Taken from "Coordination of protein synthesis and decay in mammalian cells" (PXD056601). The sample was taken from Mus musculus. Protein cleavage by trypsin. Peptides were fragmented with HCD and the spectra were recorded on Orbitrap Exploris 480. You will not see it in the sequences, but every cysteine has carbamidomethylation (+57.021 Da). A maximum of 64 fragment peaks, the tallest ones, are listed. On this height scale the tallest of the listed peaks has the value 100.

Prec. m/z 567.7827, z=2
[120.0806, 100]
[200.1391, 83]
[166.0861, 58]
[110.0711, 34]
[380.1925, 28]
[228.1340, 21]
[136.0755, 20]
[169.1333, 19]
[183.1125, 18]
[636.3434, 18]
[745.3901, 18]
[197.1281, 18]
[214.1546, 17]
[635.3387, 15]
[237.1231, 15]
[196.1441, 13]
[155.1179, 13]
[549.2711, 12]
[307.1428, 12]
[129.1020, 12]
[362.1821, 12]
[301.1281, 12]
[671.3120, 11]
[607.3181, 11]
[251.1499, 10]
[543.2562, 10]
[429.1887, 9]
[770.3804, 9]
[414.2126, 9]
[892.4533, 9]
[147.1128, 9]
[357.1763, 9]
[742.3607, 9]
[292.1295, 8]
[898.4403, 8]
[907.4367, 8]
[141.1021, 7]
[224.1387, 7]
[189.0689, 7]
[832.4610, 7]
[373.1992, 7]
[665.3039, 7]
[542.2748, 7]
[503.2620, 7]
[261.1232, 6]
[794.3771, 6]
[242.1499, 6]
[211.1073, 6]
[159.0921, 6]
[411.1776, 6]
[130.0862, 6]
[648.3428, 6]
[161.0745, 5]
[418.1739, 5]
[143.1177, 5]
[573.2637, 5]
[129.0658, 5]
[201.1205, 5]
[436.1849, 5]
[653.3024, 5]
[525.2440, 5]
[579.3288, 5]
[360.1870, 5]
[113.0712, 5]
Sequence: NLELHYQAF
Confidence: very high, 99%
Also possible: none
Mods: none | Chemical formula: C53H75N13O15 | Matched intensity: 57% | Bond coverage: 7 of 8 | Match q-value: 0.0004 | From protein: Plectin (Plec, Q9QXS1) | Species: Mus musculus | Stretches of unproven order: N1-L2
Interpreted peaks: 110.0711 is imm(H); 120.0806 is imm(F); 136.0755 is imm(Y); 166.0861 is y1; 200.1391 is a2; 211.1073 is b2-NH3; 228.1340 is b2; 237.1231 is y2; 251.1499 is internal LH; 292.1295 is internal YQ; 301.1281 is internal HY; 357.1763 is b3; 362.1821 is internal ELH-H2O; 380.1925 is internal ELH; 414.2126 is internal LHY; 429.1887 is internal HYQ; 542.2748 is internal LHYQ; 543.2562 is internal ELHY; 607.3181 is b5; 665.3039 is y5; 770.3804 is b6; 898.4403 is b7; 907.4367 is y7